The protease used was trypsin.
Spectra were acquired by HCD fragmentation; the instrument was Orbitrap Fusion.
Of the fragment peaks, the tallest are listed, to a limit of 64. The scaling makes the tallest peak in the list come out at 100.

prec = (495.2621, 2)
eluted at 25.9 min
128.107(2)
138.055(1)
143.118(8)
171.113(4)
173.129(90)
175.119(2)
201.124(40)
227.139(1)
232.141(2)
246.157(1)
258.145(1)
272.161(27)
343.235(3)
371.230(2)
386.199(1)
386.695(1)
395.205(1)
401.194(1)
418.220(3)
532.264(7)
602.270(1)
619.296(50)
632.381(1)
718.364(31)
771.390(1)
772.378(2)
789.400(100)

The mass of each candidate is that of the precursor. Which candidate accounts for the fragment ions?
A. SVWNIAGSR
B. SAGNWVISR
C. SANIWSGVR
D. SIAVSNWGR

Pick D, SIAVSNWGR. Match counts for b and y ions: 1 for A, 1 for B, 2 for C and 11 for D.

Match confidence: 0.99
Fragment matches: internal AV-CO = 143.118, internal AV = 171.113, a2 = 173.129, y1 = 175.119, b2 = 201.124, y2 = 232.141, internal AVS = 258.145, b3 = 272.161, a4 = 343.235, b4 = 371.230, y7-H2O++ = 386.199, y7-NH3++ = 386.695, y7++ = 395.205, y3-NH3 = 401.194, y3 = 418.220, y4 = 532.264, y5-NH3 = 602.270, y5 = 619.296, y6 = 718.364, y7-H2O = 771.390, y7-NH3 = 772.378, y7 = 789.400